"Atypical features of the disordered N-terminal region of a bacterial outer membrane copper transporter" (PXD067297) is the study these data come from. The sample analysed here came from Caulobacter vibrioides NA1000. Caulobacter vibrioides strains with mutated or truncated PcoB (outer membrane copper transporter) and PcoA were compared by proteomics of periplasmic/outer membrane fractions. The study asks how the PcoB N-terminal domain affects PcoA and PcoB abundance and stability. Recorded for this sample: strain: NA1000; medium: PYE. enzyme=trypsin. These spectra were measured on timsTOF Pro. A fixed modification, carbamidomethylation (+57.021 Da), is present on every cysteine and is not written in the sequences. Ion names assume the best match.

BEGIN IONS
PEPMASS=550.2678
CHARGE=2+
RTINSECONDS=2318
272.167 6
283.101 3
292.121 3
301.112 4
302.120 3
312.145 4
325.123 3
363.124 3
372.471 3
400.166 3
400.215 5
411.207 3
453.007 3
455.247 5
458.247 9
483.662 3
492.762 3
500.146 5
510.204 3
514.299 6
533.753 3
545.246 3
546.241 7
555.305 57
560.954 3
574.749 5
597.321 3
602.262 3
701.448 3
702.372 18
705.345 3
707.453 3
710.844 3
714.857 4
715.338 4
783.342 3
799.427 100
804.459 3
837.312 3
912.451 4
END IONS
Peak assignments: y2+ +PR at 272.167, y3+ +W at 458.247, y4+ +P at 555.305, y5+ +F at 702.372, y6+ +P at 799.427, y6++ at 400.215, y8++ +GQ at 492.762, b3+ +DGQ at 301.112, b3-H2O+ at 283.101
Best hit: DGQPFPWPR
Certainty: almost certain
Calculated monoisotopic mass: 1098.5247 Da
Precursor error: -3.3 ppm
Bonds covered: 6 of 8
Observed mass: 1098.521 Da